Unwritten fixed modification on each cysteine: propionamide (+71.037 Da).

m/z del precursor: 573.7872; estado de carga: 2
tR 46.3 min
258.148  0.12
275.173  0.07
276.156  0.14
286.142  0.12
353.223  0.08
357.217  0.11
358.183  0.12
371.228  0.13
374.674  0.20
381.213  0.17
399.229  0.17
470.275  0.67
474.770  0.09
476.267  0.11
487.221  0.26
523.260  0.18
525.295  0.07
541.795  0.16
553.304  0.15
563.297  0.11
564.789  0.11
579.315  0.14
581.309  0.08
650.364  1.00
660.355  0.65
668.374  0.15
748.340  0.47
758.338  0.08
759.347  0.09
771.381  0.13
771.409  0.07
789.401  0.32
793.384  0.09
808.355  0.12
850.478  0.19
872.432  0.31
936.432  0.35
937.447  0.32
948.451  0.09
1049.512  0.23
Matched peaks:
258.15  y2-H2O
276.16  y2
358.18  b3
371.23  y3-H2O
476.27  y4
487.22  b4
563.30  y5
564.79  precursor-H2O++
660.36  y6
758.34  b7
771.38  y7-H2O
789.40  y7
872.43  y8-CH4SO
936.43  y8
1049.51  y9
Top hit: PLM(ox)EPSSIEK
Confidence: near certain
Mods: oxidation on M3 | Share of listed intensity explained: 39% | Backbone bonds with an ion: 8 of 9 | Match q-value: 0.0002 | From protein: Proteasome subunit alpha type-5 (PSMA5, P28066) | Peptide ends: one end was not made by the enzyme

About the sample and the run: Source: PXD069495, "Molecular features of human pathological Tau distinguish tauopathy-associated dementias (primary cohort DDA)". Species sampled: Homo sapiens. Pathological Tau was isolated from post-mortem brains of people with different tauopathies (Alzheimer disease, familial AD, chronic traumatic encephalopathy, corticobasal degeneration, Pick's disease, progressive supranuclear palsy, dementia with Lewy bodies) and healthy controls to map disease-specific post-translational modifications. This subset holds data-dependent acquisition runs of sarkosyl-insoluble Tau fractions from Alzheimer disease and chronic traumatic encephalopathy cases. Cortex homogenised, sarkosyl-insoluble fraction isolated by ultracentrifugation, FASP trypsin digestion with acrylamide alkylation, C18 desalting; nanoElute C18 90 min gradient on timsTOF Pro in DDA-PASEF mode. Sample conditions: material: cerebral cortex; clinical group: chronic traumatic encephalopathy; extract: sarkosyl-insoluble fraction. Digestion of the proteins employed trypsin. Acquisition instrument: timsTOF Pro.